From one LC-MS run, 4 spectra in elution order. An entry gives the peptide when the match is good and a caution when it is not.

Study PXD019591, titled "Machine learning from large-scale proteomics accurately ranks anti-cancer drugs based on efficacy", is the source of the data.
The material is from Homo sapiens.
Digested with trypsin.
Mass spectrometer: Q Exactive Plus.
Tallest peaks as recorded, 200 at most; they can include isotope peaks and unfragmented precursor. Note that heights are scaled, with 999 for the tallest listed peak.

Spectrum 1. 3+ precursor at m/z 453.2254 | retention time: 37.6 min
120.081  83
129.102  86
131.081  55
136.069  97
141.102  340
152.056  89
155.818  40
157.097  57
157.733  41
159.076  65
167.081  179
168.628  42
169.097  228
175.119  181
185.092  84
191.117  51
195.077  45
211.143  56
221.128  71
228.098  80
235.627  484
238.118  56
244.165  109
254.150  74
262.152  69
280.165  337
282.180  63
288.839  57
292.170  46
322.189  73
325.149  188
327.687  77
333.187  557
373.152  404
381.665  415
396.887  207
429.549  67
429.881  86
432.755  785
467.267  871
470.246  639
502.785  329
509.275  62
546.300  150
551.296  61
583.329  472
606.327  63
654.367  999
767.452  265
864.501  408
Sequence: APSAS[Phospho]PLALHASR (near certain, 99%)
Bonds covered: 10 of 12; Taxon: Homo sapiens
Peak identities: 175.119 y1; 262.152 y2; 333.187 y3; 470.246 y4; 235.627 y4++; 583.329 y5; 292.170 y5++; 654.367 y6; 327.687 y6++; 767.452 y7; 864.501 y8; 432.755 y8++; 429.549 y12+++; 169.097 b2; 467.267 y9-H3PO4++; 502.785 y10-H3PO4++; 546.300 y11-H3PO4++; 238.118 b3-H2O; 606.327 b7-H3PO4; 141.102 a2; 131.081 int(SA-CO); 157.097 int(PS-CO); 159.076 int(SA); 167.081 int(PS-H2O); 185.092 int(PS); 211.143 int(PL); 282.180 int(PLA); 322.189 int(ALH); 429.881 y12+++ iso1

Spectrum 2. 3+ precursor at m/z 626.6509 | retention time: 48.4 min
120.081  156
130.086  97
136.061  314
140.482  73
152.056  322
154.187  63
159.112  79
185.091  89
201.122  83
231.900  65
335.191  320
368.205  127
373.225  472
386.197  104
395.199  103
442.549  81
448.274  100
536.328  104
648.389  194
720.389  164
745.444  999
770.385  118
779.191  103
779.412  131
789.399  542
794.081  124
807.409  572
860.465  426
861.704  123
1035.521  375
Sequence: GGPRPVS[Phospho]SSIDPSLLSTK (toss-up, 45%) or GGPRPVSS[Phospho]SIDPSLLSTK (long shot, 35%) or GGPRPVSSS[Phospho]IDPSLLSTK (long shot, 10%)
Taxon: Homo sapiens
Peak identities (top candidate): 335.191 y3; 448.274 y4; 648.389 y6; 745.444 y7; 373.225 y7++; 860.465 y8; 368.205 b4; 130.086 y1-NH3; 807.409 b9-H3PO4; 1035.521 b11-H3PO4; 185.091 int(PS); 201.122 int(SI)

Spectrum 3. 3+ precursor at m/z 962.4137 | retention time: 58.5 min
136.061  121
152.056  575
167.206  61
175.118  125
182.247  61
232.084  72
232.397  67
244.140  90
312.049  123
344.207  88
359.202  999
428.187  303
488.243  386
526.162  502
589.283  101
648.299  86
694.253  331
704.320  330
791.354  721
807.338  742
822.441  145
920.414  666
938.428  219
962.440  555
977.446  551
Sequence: RSS[Phospho]DPALIGLSTSVS[Phospho]DSNFSSEEPSR (long shot, 20%) or RSS[Phospho]DPALIGLSTSVSDS[Phospho]NFSSEEPSR (long shot, 15%) or RS[Phospho]SDPALIGLSTSVS[Phospho]DSNFSSEEPSR (long shot, 15%) or RS[Phospho]SDPALIGLSTSVSDS[Phospho]NFSSEEPSR (long shot, 10%)
Peak identities (top candidate): 175.118 y1; 359.202 y3; 488.243 y4; 704.320 y6; 791.354 y7; 938.428 y8; 244.140 b2; 526.162 b4; 694.253 b6; 807.338 b7; 920.414 b8; 977.446 b9; 589.283 b11++; 428.187 b4-H3PO4; 822.441 b8-H3PO4

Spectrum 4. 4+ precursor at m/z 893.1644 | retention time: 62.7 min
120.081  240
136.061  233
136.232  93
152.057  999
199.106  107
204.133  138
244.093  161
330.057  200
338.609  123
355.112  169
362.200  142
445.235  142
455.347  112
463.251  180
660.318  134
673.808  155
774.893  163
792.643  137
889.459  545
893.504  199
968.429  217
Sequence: GISEDSHLESLQDVGQSAAPTFMIS[Phospho]PETVTGTGK (long shot, 30%) or GISEDSHLES[Phospho]LQDVGQSAAPTFMISPETVTGTGK (long shot, 10%) or GISEDSHLESLQDVGQS[Phospho]AAPTFMISPETVTGTGK (long shot, 10%) or GISEDSHLESLQDVGQSAAPT[Phospho]FMISPETVTGTGK (long shot, 5%)
Peak identities (top candidate): 204.133 y2; 362.200 y4; 463.251 y5; 889.459 y9; 445.235 y9++; 968.429 b9; 120.081 imm(F)